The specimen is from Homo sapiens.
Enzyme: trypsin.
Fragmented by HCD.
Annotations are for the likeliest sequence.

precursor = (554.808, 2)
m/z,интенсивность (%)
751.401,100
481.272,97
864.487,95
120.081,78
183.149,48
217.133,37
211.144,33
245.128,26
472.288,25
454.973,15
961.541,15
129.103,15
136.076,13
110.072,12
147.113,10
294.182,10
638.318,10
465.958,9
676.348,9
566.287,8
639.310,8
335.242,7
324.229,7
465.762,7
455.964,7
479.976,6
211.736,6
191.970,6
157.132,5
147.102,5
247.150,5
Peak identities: 147.113 y1 +K, 294.182 y2 +F, 638.318 y5 +ENT, 751.401 y6 +L, 864.487 y7 +L, 961.541 y8 +P, 481.272 y8^2, 245.128 b2 +FP, 129.103 y1-H2O, 217.133 a2, 183.149 internal PL-CO, 211.144 internal PL, 324.229 internal PLL, 120.081 F immonium
Hits:
1. FPLLENTFK [0.99]
Monoisotopic mass: 1107.5964 Da; Explained intensity: 79%; Protein match: E3 ubiquitin-protein ligase E3D (UBE3D, Q7Z6J8); Location: 305-313; Species: Homo sapiens; Stretches of unproven order: E5-T7